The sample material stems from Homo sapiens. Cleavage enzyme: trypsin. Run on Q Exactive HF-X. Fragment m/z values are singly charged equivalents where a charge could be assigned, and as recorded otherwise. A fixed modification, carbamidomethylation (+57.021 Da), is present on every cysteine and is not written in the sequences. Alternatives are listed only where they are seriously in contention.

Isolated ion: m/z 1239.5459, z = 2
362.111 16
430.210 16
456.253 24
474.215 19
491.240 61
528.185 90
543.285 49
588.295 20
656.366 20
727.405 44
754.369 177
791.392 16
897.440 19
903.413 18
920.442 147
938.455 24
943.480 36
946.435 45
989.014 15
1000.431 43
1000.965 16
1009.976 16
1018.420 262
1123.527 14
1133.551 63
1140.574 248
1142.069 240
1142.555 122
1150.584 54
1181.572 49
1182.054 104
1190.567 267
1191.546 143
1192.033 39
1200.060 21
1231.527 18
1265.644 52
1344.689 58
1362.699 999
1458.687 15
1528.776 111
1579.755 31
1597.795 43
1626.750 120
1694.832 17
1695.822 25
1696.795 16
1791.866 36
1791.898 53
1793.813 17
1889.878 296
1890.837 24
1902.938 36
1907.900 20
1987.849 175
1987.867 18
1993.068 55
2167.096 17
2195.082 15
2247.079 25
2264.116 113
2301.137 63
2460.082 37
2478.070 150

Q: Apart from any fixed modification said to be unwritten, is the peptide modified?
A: Yes: a SILAC label on K2, phosphorylation on S7, phosphorylation on S9 and a heavy SILAC label on R22.

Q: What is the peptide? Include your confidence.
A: DK(+4)DQPPS(ph)PS(ph)PPPQSEALSSTSR(+6)
P(correct): 0.99

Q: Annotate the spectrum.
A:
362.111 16 internal PPS(ph)
430.210 16 ?
456.253 24 y(4)
474.215 19 b(4)-NH3
491.240 61 b(4)
528.185 90 ?
543.285 49 y(5)
588.295 20 b(5)
656.366 20 y(6)
727.405 44 y(7)
754.369 177 b(7)-H3PO4
791.392 16 ?
897.440 19 ?
903.413 18 ?
920.442 147 ?
938.455 24 ?
943.480 36 y(9)
946.435 45 ?
989.014 15 ?
1000.431 43 ?
1000.965 16 ?
1009.976 16 ?
1018.420 262 b(9)-H3PO4
1123.527 14 ?
1133.551 63 ?
1140.574 248 ?
1142.069 240 ?
1142.555 122 ?
1150.584 54 y(11)-H2O
1181.572 49 ?
1182.054 104 ?
1190.567 267 parent-H3PO4^2
1191.546 143 ?
1192.033 39 ?
1200.060 21 ?
1231.527 18 ?
1265.644 52 y(12)
1344.689 58 y(13)-H2O
1362.699 999 y(13)
1458.687 15 ?
1528.776 111 y(15)-H3PO4
1579.755 31 ?
1597.795 43 ?
1626.750 120 y(15)
1694.832 17 ?
1695.822 25 ?
1696.795 16 ?
1791.866 36 ?
1791.898 53 ?
1793.813 17 ?
1889.878 296 y(18)-H3PO4
1890.837 24 ?
1902.938 36 ?
1907.900 20 ?
1987.849 175 y(18)
1987.867 18 ?
1993.068 55 ?
2167.096 17 ?
2195.082 15 ?
2247.079 25 ?
2264.116 113 ?
2301.137 63 ?
2460.082 37 ?
2478.070 150 ?

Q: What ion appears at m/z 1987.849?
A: The peak at m/z 1987.849 is the ion y(18), which here means the last 18 residues (PPSPSPPPQSEALSSTSR), charge 1+.